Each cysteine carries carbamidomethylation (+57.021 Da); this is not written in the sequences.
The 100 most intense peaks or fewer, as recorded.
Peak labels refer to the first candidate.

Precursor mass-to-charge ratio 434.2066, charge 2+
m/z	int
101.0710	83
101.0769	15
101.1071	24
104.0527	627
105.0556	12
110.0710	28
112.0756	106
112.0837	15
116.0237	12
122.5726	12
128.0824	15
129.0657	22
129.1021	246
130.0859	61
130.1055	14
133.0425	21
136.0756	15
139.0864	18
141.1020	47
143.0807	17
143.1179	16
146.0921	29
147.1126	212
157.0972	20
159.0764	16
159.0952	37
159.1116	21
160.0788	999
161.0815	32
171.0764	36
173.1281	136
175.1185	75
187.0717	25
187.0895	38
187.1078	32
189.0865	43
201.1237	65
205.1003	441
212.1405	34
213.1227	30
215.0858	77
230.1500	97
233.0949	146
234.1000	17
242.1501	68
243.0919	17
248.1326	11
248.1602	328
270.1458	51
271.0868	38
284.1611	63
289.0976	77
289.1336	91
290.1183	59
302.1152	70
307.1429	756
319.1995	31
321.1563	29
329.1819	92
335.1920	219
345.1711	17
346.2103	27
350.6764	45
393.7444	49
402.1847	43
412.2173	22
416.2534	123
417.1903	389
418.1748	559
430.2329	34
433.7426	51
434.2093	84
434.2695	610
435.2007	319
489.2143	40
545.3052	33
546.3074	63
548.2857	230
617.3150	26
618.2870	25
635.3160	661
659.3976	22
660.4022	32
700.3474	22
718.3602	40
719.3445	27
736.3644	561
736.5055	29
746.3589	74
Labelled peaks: [(307.1429, "y(2)"), (635.3160, "y(5)"), (104.0527, "imm M"), (736.3644, "y(6)"), (418.1748, "y(3)-NH3"), (205.1003, "a(2)"), (417.1903, "y(3)-H2O"), (129.1021, "y(1)-H2O"), (548.2857, "y(4)"), (147.1126, "y(1)"), (233.0949, "b(2)"), (173.1281, "internal-SI-CO"), (329.1819, "internal-SIQ"), (289.1336, "y(2)-H2O"), (434.2093, "p++"), (101.0710, "imm Q"), (215.0858, "b(2)-H2O"), (289.0976, "internal-QC"), (302.1152, "b(3)-H2O"), (242.1501, "internal-IQ"), (201.1237, "internal-SI"), (130.0859, "y(1)-NH3"), (290.1183, "y(2)-NH3"), (189.0865, "internal-TS"), (718.3602, "y(6)-H2O"), (489.2143, "internal-SIQC"), (171.0764, "internal-TS-H2O"), (719.3445, "y(6)-NH3"), (618.2870, "y(5)-NH3"), (101.1071, "imm K"), (133.0425, "imm C(cam)"), (234.1000, "b(2) isotope"), (130.1055, "y(1)-H2O isotope"), (105.0556, "imm M isotope")]
Rank 1: MTSIQCK
Confidence: 0.99
Error: -0.4 ppm; Cleavages seen: 5 of 6; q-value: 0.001; Neutral mass: 866.399 Da; Residues the ladder does not order: I4-Q5

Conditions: Cell line proteomes, deep-scale with peptide fractionation; LC-MS/MS on an Orbitrap Fusion Lumos; reanalysed with MaxQuant. Cleavage enzyme: trypsin. Acquired on Orbitrap Fusion Lumos.